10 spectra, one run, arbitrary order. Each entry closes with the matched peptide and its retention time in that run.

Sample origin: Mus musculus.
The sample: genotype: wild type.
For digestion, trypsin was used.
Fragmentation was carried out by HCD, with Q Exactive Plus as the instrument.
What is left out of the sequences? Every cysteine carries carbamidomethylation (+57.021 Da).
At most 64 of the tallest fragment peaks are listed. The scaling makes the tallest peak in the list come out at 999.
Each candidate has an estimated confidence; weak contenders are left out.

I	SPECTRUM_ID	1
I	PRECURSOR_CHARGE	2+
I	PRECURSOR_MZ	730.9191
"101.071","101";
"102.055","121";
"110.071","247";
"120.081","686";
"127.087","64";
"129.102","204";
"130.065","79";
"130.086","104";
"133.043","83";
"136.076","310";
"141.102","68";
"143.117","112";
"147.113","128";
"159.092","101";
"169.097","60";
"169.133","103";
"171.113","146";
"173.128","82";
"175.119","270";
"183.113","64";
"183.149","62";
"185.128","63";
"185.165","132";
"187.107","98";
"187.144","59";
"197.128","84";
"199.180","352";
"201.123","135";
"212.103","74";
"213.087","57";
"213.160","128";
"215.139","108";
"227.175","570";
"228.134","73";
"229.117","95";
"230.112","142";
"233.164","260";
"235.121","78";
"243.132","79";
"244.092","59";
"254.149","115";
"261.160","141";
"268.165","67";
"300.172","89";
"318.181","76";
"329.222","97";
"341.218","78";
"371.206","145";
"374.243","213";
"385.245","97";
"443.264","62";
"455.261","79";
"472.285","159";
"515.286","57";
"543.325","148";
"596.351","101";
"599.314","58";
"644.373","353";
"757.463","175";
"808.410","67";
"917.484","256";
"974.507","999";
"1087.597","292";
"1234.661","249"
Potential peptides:
1. ILFIGCITAPTVR	almost certain, 99%
Annotation: [(974.51, "y9"), (120.08, "imm(F)"), (227.18, "b2"), (644.37, "y6"), (199.18, "a2"), (1087.60, "y10"), (175.12, "y1"), (233.16, "internal LF-CO"), (917.48, "y8"), (1234.66, "y11"), (374.24, "b3"), (757.46, "y7"), (472.29, "y4"), (543.33, "y5"), (171.11, "internal IG"), (261.16, "internal LF"), (201.12, "internal TV"), (143.12, "internal IG-CO"), (215.14, "internal IT"), (197.13, "internal IT-H2O"), (133.04, "imm(C(cam))"), (173.13, "internal TV-CO"), (455.26, "y4-NH3"), (318.18, "internal FIG"), (141.10, "internal AP-CO"), (183.11, "internal TV-H2O"), (169.10, "internal AP"), (187.14, "internal IT-CO")]
tR = 138.6 min

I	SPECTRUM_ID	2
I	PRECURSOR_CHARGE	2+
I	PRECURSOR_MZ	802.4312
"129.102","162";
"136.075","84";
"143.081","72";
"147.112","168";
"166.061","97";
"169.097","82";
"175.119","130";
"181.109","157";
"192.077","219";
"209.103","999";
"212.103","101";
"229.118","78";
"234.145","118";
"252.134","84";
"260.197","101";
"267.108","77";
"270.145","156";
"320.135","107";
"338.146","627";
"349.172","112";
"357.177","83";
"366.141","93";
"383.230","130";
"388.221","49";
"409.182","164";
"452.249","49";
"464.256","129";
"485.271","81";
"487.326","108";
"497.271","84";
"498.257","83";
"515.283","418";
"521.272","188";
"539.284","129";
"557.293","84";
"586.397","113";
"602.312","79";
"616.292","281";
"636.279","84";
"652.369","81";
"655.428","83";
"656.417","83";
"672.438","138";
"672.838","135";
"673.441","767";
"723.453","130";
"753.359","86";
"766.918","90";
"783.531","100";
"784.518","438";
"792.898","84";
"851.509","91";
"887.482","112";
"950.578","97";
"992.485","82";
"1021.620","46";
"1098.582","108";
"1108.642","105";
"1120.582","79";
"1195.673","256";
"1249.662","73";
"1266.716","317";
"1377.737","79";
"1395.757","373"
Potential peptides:
1. AHEASSAVQHVNLLK	almost certain, 99%
Annotation: [(209.10, "b2"), (338.15, "b3"), (1395.76, "y13"), (1266.72, "y12"), (616.29, "b12++"), (1195.67, "y11"), (147.11, "y1"), (409.18, "b4"), (129.10, "y1-H2O"), (181.11, "a2"), (672.84, "b13++"), (723.45, "y6"), (586.40, "y5"), (487.33, "y4"), (320.14, "b3-H2O"), (1108.64, "y10"), (260.20, "y2"), (950.58, "y8"), (851.51, "y7"), (766.92, "y14++"), (753.36, "b8"), (636.28, "b7-H2O"), (1377.74, "y13-H2O"), (267.11, "internal HE"), (1021.62, "y9")]
tR = 56.4 min

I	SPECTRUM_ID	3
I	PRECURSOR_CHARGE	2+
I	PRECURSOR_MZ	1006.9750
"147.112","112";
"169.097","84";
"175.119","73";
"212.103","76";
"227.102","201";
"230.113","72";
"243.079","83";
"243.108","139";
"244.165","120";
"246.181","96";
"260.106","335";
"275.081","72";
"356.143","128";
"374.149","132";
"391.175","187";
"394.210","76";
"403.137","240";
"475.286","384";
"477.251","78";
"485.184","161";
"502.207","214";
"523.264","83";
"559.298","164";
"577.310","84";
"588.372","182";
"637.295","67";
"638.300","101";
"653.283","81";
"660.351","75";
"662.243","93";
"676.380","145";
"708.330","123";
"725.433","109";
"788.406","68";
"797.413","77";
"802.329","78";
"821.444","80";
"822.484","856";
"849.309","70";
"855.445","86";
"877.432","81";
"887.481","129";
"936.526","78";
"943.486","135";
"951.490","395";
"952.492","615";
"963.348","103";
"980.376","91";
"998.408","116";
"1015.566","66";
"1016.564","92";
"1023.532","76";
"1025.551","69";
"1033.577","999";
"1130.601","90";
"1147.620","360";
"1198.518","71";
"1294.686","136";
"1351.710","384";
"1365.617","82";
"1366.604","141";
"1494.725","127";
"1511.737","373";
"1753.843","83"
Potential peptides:
1. VCNQCGFNPNPHLTQVK	almost certain, 99%
Annotation: [(1033.58, "y9"), (822.48, "y7"), (475.29, "y4"), (1351.71, "y12"), (1511.74, "y13"), (1147.62, "y10"), (260.11, "b2"), (403.14, "internal CNQ"), (502.21, "b4"), (588.37, "y5"), (559.30, "internal PNPHL"), (485.18, "b4-NH3"), (676.38, "internal PHLTQV"), (243.11, "internal NQ"), (1294.69, "y11"), (374.15, "b3"), (1494.73, "y13-NH3"), (147.11, "y1"), (725.43, "y6"), (963.35, "b8-NH3"), (246.18, "y2"), (662.24, "b5"), (980.38, "b8"), (1130.60, "y10-NH3"), (577.31, "internal PHLTQ"), (1753.84, "y15"), (877.43, "y15++"), (936.53, "y8"), (212.10, "internal NP"), (230.11, "internal TQ"), (275.08, "internal CN"), (849.31, "b7-NH3"), (1015.57, "y9-H2O")]
tR = 67.5 min

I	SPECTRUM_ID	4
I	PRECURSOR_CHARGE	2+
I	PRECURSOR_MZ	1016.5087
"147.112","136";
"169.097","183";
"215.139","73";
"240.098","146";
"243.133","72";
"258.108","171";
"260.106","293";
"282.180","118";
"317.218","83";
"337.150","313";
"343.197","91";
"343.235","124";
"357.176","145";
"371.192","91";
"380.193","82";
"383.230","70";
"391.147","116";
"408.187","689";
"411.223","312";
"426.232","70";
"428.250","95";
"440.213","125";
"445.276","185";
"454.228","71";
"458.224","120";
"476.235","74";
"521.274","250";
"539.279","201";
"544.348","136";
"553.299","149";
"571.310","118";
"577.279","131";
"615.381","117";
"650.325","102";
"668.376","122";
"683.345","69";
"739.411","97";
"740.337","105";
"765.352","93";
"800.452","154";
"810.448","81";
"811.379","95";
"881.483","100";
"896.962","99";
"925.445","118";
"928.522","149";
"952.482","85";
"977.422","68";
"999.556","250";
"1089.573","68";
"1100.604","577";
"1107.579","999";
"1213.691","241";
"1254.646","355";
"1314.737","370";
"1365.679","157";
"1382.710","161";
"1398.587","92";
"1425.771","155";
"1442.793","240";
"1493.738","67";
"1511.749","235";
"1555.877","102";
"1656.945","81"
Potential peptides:
1. [-17.0265]-QQPALEQFPEAAAHSTPVK	almost certain, 99%
Annotation: [(1107.58, "y11"), (408.19, "b4"), (1254.65, "y12"), (337.15, "b3"), (411.22, "internal PALE"), (521.27, "b5"), (1511.75, "y14"), (539.28, "internal PALEQ"), (169.10, "internal PA"), (258.11, "internal EQ"), (1382.71, "y13"), (1365.68, "y13-NH3"), (240.10, "b2"), (147.11, "y1"), (440.21, "internal PEAAA"), (343.24, "y3"), (668.38, "y6"), (282.18, "internal PAL"), (925.45, "b8"), (881.48, "y9"), (896.96, "y17++"), (739.41, "y7"), (371.19, "internal LEQ"), (952.48, "y18-NH3++"), (380.19, "a4"), (810.45, "y8"), (215.14, "internal LE-CO"), (243.13, "internal LE"), (683.35, "y13-NH3++"), (1089.57, "y11-H2O"), (1493.74, "y14-H2O")]
Looks chimeric with: TSSVTLQTITAQNAAVQAVK, 2+, precursor 1016.06. Ions: y3 317.22, y4 445.28, b5 476.24, y5 544.35, y6 615.38, y9 928.52, y10 999.56, y11 1100.60, y12 1213.69, y13 1314.74, y14 1442.79, y15 1555.88
tR = 102.2 min

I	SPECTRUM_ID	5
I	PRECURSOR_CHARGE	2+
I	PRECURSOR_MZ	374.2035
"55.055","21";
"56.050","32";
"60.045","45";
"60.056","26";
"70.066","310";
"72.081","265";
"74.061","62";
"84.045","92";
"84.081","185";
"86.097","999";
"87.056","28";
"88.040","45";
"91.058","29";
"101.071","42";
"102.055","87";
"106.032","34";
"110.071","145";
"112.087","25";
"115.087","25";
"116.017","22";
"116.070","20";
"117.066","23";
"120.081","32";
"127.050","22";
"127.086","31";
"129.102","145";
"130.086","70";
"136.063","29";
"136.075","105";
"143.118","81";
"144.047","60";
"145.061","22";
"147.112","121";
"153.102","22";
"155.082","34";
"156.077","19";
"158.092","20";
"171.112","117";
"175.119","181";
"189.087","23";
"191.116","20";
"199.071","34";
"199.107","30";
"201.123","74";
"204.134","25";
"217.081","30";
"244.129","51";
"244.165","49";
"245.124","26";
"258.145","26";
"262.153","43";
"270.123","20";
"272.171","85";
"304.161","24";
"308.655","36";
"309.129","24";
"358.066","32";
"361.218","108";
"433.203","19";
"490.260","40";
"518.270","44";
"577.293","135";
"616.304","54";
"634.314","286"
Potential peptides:
1. LGSEVSR	almost certain, 99%
Annotation: [(86.10, "imm(L/I)"), (634.31, "y6"), (72.08, "imm(V)"), (175.12, "y1"), (577.29, "y5"), (171.11, "b2"), (361.22, "y3"), (84.05, "imm(E-H2O)"), (102.06, "imm(E)"), (143.12, "a2"), (616.30, "y6-H2O"), (60.05, "imm(S)"), (262.15, "y2"), (490.26, "y4"), (308.66, "y6-H2O++"), (199.07, "internal SE-H2O"), (217.08, "internal SE"), (245.12, "y2-NH3"), (258.15, "b3"), (112.09, "imm(R-NH3)"), (117.07, "internal GS-CO"), (189.09, "internal SE-CO"), (127.05, "internal GS-H2O"), (153.10, "b2-H2O"), (145.06, "internal GS"), (158.09, "y1-NH3")]
tR = 26.7 min

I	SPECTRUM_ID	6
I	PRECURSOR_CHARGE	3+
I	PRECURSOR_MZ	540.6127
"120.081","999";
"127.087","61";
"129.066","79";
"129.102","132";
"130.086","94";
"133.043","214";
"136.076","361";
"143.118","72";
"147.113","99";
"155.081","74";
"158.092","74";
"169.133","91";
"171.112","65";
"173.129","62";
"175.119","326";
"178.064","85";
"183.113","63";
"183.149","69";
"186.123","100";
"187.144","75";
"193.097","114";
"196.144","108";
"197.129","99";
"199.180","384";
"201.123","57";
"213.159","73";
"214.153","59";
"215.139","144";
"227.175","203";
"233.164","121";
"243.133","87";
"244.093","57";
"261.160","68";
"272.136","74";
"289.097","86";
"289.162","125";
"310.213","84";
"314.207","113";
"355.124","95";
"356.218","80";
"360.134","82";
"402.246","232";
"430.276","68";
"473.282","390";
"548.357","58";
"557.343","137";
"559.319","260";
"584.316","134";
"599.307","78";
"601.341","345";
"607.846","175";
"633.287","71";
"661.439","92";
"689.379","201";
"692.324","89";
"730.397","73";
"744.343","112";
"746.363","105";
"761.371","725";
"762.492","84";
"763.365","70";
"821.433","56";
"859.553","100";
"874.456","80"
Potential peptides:
1. LLEAGDFICQALNR	almost certain, 99%
Annotation: [(120.08, "imm(F)"), (761.37, "y6"), (473.28, "y4"), (199.18, "a2"), (601.34, "y5"), (175.12, "y1"), (402.25, "y3"), (133.04, "imm(C(cam))"), (227.18, "b2"), (215.14, "internal LE-CO"), (584.32, "y5-NH3"), (289.16, "y2"), (233.16, "internal FI-CO"), (744.34, "y6-NH3"), (243.13, "internal LE"), (289.10, "internal CQ"), (360.13, "internal CQA"), (874.46, "y7"), (356.22, "b3"), (129.07, "internal AG"), (599.31, "b6"), (158.09, "y1-NH3"), (272.14, "y2-NH3"), (261.16, "internal FI"), (244.09, "internal AGD")]
tR = 137.7 min

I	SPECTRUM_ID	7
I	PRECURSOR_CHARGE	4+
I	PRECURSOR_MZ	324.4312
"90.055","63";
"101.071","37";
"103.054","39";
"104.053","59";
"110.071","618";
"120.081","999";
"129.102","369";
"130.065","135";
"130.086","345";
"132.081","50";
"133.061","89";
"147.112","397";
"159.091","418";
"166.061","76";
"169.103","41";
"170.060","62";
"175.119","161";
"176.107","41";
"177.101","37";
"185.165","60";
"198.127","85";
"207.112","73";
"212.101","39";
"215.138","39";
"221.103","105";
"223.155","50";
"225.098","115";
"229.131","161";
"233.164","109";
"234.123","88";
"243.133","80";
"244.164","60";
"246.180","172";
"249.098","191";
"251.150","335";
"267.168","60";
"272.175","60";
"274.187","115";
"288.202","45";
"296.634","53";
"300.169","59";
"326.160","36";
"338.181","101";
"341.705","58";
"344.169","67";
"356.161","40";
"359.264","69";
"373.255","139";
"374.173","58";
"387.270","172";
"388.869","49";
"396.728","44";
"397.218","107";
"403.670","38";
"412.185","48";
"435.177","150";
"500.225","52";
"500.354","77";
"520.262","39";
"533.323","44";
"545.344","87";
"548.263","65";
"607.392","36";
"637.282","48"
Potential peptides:
1. LHSFQHWLVK	almost certain, 99%
Annotation: [(120.08, "imm(F)"), (110.07, "imm(H)"), (159.09, "imm(W)"), (147.11, "y1"), (129.10, "y1-H2O"), (130.09, "y1-NH3"), (251.15, "b2"), (246.18, "y2"), (225.10, "internal HS"), (397.22, "y6-NH3++"), (338.18, "b3"), (234.12, "b4-H2O++"), (545.34, "y4"), (359.26, "y3"), (272.18, "internal WL-CO"), (300.17, "internal WL"), (341.71, "y5++"), (500.23, "internal HSFQ"), (223.16, "a2"), (101.07, "imm(Q)")]
tR = 77.5 min

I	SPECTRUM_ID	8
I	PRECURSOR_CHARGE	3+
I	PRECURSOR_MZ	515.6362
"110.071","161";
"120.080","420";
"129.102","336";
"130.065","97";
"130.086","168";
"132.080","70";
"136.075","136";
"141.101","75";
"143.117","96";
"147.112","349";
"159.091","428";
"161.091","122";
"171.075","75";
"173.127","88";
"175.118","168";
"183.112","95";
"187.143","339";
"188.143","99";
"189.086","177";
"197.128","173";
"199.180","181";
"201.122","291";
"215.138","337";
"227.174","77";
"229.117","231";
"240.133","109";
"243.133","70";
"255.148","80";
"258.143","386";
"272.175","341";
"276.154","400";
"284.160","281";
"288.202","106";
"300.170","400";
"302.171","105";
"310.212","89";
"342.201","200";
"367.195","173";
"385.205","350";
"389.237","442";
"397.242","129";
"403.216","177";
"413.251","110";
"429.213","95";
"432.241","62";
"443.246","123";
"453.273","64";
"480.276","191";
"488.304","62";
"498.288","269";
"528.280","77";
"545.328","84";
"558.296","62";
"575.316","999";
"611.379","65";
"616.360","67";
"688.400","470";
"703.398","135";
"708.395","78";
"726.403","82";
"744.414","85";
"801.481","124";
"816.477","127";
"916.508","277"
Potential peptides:
1. TSLTLLDLIWLEK	almost certain, 99%
Annotation: [(575.32, "y4"), (688.40, "y5"), (389.24, "y3"), (159.09, "imm(W)"), (276.15, "y2"), (300.17, "internal IW"), (258.14, "y2-H2O"), (385.21, "b4-H2O"), (147.11, "y1"), (272.18, "internal IW-CO"), (187.14, "internal LT-CO"), (215.14, "internal LT"), (129.10, "y1-H2O"), (201.12, "internal SL"), (284.16, "b3-H2O"), (916.51, "y7"), (498.29, "b5-H2O"), (229.12, "internal LD"), (342.20, "internal LLD"), (199.18, "internal LL-CO"), (189.09, "b2"), (403.22, "b4"), (197.13, "internal LT-H2O"), (130.09, "y1-NH3"), (801.48, "y6"), (443.25, "internal TLLD"), (161.09, "a2"), (413.25, "internal LIW"), (302.17, "b3"), (130.07, "y2-NH3++"), (429.21, "internal WLE"), (183.11, "internal SL-H2O"), (173.13, "internal SL-CO"), (744.41, "b7"), (726.40, "b7-H2O"), (528.28, "internal DLIW"), (227.17, "internal LL"), (171.08, "b2-H2O"), (243.13, "internal LE"), (611.38, "b6-H2O")]
tR = 164.8 min

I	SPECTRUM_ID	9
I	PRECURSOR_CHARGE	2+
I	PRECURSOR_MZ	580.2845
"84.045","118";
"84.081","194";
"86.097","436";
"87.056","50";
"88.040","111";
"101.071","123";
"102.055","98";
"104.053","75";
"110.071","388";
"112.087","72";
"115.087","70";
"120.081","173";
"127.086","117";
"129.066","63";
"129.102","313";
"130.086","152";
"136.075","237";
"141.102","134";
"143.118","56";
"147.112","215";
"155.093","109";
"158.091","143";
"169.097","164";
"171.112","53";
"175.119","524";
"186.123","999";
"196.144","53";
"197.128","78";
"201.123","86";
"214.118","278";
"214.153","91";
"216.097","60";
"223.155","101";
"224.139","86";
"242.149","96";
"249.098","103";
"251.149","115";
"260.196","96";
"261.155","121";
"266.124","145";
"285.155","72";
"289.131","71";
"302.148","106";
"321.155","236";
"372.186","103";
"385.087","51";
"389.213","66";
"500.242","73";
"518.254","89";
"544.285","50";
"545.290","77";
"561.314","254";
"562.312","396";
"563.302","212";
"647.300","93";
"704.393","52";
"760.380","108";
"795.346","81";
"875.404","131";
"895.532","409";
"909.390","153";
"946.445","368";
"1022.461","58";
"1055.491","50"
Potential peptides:
1. NVADLEEQNK	almost certain, 99%
Annotation: [(186.12, "a2"), (86.10, "imm(L/I)"), (946.45, "y8"), (129.10, "y1-H2O"), (214.12, "b2"), (147.11, "y1"), (84.08, "imm(K-NH3)"), (130.09, "y1-NH3"), (875.40, "y7"), (101.07, "imm(Q)"), (261.16, "y2"), (84.05, "imm(E-H2O)"), (88.04, "imm(D)"), (760.38, "y6"), (372.19, "y3-NH3"), (102.06, "imm(E)"), (647.30, "y5"), (518.25, "y4"), (500.24, "y4-H2O"), (285.16, "b3"), (389.21, "y3"), (87.06, "a1")]
tR = 41.4 min

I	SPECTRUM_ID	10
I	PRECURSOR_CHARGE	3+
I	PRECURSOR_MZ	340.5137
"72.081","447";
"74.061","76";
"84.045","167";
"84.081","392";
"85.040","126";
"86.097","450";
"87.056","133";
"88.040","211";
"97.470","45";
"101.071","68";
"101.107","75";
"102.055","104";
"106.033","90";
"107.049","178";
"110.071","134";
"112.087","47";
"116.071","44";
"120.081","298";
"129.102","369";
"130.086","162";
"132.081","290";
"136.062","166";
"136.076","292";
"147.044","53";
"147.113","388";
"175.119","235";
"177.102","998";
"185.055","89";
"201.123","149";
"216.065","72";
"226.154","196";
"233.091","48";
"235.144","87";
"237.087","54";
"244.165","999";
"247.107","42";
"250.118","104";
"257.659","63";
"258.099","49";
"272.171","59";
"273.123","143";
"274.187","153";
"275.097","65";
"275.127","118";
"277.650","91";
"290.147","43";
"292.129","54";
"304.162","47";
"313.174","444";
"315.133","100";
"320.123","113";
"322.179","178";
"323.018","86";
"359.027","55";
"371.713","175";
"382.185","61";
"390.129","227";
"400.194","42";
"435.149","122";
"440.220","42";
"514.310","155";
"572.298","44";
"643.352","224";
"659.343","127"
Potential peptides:
1. NYVENRPK	almost certain, 99%
Annotation: [(244.17, "y2"), (72.08, "imm(V)"), (313.17, "y5-H2O++"), (84.08, "imm(K-NH3)"), (147.11, "y1"), (129.10, "y1-H2O"), (136.08, "imm(Y)"), (643.35, "y5"), (226.15, "y2-H2O"), (322.18, "y5++"), (371.71, "y6++"), (84.05, "imm(E-H2O)"), (130.09, "y1-NH3"), (514.31, "y4"), (87.06, "a1"), (102.06, "imm(E)"), (250.12, "a2"), (74.06, "y1++"), (101.11, "imm(K)"), (257.66, "y4++"), (382.19, "internal ENR-H2O"), (112.09, "imm(R-NH3)"), (400.19, "internal ENR")]
tR = 26.0 min